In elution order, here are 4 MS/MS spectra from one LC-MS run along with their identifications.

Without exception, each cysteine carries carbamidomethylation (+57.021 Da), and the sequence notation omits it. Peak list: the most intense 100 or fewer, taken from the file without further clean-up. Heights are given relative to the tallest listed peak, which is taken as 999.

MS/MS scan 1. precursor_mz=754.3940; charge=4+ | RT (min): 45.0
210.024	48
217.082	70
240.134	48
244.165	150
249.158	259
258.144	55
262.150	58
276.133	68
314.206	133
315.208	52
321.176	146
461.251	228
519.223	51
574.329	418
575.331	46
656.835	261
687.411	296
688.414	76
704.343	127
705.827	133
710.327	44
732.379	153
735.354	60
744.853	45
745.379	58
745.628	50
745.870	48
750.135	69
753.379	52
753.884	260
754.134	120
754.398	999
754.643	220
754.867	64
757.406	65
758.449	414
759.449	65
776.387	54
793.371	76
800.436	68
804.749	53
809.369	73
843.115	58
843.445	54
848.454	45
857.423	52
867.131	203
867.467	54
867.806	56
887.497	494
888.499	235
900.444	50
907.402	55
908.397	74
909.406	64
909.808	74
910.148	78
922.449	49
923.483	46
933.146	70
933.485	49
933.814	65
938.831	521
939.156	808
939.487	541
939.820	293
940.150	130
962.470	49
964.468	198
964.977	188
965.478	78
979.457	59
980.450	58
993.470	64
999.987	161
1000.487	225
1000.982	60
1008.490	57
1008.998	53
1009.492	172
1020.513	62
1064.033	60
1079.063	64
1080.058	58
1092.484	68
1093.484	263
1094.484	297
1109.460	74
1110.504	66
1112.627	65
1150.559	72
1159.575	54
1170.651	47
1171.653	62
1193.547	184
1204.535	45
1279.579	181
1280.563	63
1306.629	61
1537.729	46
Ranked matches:
1. AQSEAEKLAKERQEAEEAKEALLQASR isolated at M+1 - high
Mods: none
Cleavages seen: 13 of 26
Observed mass: 3013.547 Da (M+1 peak)
Annotation: y2 = 262.150 | y4 = 461.251 | y5 = 574.329 | y5+i = 575.331 | y6 = 687.411 | y6+i = 688.414 | y20^3 = 757.406 | y7 = 758.449 | y7+i = 759.449 | b21^3 = 776.387 | y22^3 = 843.115 | y22^3+i = 843.445 | b8 = 857.423 | y8 = 887.497 | y8+i = 888.499 | y24^3 = 909.808 | y24^3+i = 910.148 | y25^3 = 938.831 | b17^2 = 964.468 | b17^2+i = 964.977 | b17^2+2i = 965.478 | b18^2 = 999.987 | b18^2+i = 1000.487 | b18^2+2i = 1000.982 | b19^2 = 1064.033 | y19^2 = 1079.063

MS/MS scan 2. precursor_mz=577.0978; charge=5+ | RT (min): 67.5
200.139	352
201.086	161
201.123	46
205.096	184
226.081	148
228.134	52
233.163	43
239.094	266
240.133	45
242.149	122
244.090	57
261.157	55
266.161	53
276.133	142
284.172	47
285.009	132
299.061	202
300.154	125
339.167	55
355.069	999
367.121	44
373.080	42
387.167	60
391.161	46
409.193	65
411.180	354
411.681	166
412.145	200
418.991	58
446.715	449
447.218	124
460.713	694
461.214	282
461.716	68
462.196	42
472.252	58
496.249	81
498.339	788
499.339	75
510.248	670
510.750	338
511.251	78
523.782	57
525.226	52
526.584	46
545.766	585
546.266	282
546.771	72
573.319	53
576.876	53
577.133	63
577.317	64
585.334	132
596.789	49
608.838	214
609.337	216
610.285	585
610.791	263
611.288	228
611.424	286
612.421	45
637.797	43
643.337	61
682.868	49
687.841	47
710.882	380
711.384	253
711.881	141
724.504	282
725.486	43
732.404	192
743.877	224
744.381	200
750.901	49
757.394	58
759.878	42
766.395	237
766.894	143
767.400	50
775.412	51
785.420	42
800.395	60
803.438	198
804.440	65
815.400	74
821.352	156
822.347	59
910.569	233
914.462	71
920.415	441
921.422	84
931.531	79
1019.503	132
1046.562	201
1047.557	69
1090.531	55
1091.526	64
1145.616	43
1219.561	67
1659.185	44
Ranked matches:
1. DRHPEEGVVAELQGFAVDKAFLTSHK isolated at M+1 - high
Mods: none
Cleavages seen: 16 of 25
Observed mass: 2880.453 Da (M+1 peak)
Annotation: int. KA = 200.139 | int. AE = 201.086 | int. GF = 205.096 | int. FL-CO = 233.163 | int. LQ = 242.149 | int. FL = 261.157 | y2-H2O = 266.161 | int. GFA = 276.133 | y2 = 284.172 | int. VAE = 300.154 | b3 = 409.193 | b7^2 = 411.180 | b7^2+i = 411.681 | b8^2 = 460.713 | b8^2+i = 461.214 | b8^2+2i = 461.716 | y4 = 472.252 | b9^2 = 510.248 | b9^2+i = 510.750 | b9^2+2i = 511.251 | y9^2 = 523.782 | b10^2 = 545.766 | b10^2+i = 546.266 | b10^2+2i = 546.771 | y10^2 = 573.319 | y5 = 585.334 | y11^2 = 608.838 | y11^2+i = 609.337 | b11^2 = 610.285 | b11^2+i = 610.791 | b11^2+2i = 611.288 | y13^2 = 710.882 | y13^2+i = 711.384 | y13^2+2i = 711.881 | y6 = 732.404 | y14-NH3^2 = 766.395 | y14-NH3^2+i = 766.894 | y14-NH3^2+2i = 767.400 | y7-H2O = 785.420 | y7 = 803.438 | y7+i = 804.440 | b7 = 821.352 | b8 = 920.415 | b8+i = 921.422 | y8 = 931.531 | y9 = 1046.562 | y9+i = 1047.557 | b10 = 1090.531 | b10+i = 1091.526 | y10 = 1145.616 | b11 = 1219.561

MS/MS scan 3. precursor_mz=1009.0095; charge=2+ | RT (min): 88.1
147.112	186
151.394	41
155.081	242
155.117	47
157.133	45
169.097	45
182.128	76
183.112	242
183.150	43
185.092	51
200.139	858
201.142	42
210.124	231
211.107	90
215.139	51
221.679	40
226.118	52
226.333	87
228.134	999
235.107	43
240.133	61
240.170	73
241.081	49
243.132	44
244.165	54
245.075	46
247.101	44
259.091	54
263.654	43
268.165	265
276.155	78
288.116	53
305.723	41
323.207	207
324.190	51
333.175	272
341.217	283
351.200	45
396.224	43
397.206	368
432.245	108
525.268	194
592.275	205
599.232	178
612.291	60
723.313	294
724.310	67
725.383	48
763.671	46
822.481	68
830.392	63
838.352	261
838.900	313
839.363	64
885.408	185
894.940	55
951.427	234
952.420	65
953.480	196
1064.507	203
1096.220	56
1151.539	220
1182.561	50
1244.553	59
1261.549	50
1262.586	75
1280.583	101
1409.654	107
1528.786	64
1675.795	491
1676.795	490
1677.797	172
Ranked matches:
1. QVIPGLEQSLLDMCVGEK isolated at M+1 - high
Mods: only the fixed ones
Cleavages seen: 11 of 17
Observed mass: 2016.004 Da (M+1 peak)
Annotation: y1 = 147.112 | int. PG = 155.081 | a2 = 200.139 | a2+i = 201.142 | b2-H2O = 210.124 | b2-NH3 = 211.107 | int. LE-CO = 215.139 | b2 = 228.134 | int. LE = 243.132 | int. IPG = 268.165 | y2 = 276.155 | b3-H2O = 323.207 | b3-NH3 = 324.190 | y3 = 333.175 | b3 = 341.217 | int. PGLE = 397.206 | y4 = 432.245 | int. PGLEQ = 525.268 | y5 = 592.275 | y6 = 723.313 | y6+i = 724.310 | y16^2 = 894.940 | y8 = 951.427 | y9 = 1064.507 | y10 = 1151.539 | y15 = 1675.795 | y15+i = 1676.795 | y15+2i = 1677.797

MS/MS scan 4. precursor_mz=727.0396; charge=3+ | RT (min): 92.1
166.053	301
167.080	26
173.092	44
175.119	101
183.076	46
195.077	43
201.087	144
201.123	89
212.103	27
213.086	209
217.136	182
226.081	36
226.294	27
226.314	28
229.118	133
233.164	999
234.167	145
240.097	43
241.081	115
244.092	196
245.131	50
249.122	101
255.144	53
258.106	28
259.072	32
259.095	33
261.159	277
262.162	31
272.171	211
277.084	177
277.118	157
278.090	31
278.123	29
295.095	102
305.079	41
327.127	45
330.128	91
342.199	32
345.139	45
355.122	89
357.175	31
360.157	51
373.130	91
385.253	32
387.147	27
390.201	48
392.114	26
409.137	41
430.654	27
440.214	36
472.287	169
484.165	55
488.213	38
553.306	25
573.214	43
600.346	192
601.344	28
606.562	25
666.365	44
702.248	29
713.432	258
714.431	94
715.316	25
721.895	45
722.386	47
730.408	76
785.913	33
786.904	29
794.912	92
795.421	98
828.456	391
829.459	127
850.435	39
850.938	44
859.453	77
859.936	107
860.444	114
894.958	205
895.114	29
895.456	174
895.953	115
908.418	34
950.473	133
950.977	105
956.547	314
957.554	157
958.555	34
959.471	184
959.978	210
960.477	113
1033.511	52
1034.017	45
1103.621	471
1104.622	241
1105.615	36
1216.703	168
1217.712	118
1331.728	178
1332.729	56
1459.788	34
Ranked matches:
1. LFEAEEQDLFKDIQSLPR isolated at M+1 - high
Mods: none
Cleavages seen: 15 of 17
Observed mass: 2178.097 Da (M+1 peak)
Annotation: int. EA-CO = 173.092 | y1 = 175.119 | int. EA-H2O = 183.076 | int. EA = 201.087 | int. SL = 201.123 | int. DL = 229.118 | a2 = 233.164 | a2+i = 234.167 | int. EQ-H2O = 240.097 | int. QD = 244.092 | int. FE-CO = 249.122 | y2-NH3 = 255.144 | int. EQ = 258.106 | b2 = 261.159 | b2+i = 262.162 | y2 = 272.171 | int. FE = 277.118 | int. FE+i = 278.123 | int. EAE = 330.128 | int. QDL = 357.175 | y3 = 385.253 | int. EEQ = 387.147 | b3 = 390.201 | y4 = 472.287 | y5 = 600.346 | y5+i = 601.344 | y11^2 = 666.365 | y6 = 713.432 | y6+i = 714.431 | y13-H2O^2 = 785.913 | y13^2 = 794.912 | y13^2+i = 795.421 | y7 = 828.456 | y7+i = 829.459 | y14-H2O^2 = 850.435 | y14-H2O^2+i = 850.938 | y15^2 = 894.958 | y15^2+i = 895.456 | y15^2+2i = 895.953 | y16-H2O^2 = 950.473 | y16-H2O^2+i = 950.977 | y8 = 956.547 | y8+i = 957.554 | y8+2i = 958.555 | y16^2 = 959.471 | y16^2+i = 959.978 | y16^2+2i = 960.477 | y9 = 1103.621 | y9+i = 1104.622 | y10 = 1216.703 | y10+i = 1217.712 | y11 = 1331.728 | y11+i = 1332.729 | y12 = 1459.788

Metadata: Origin (species): Homo sapiens. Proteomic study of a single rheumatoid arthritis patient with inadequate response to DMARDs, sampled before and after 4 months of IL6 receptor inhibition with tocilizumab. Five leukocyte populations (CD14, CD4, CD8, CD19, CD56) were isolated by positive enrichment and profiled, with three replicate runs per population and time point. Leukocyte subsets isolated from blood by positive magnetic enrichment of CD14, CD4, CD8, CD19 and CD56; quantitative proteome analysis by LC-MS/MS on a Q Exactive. Sample details: clinical group: rheumatoid arthritis; material: CD4+ T cells; method: LC-MS/MS Q Exactive. Cleavage enzyme: trypsin. Fragmented using HCD.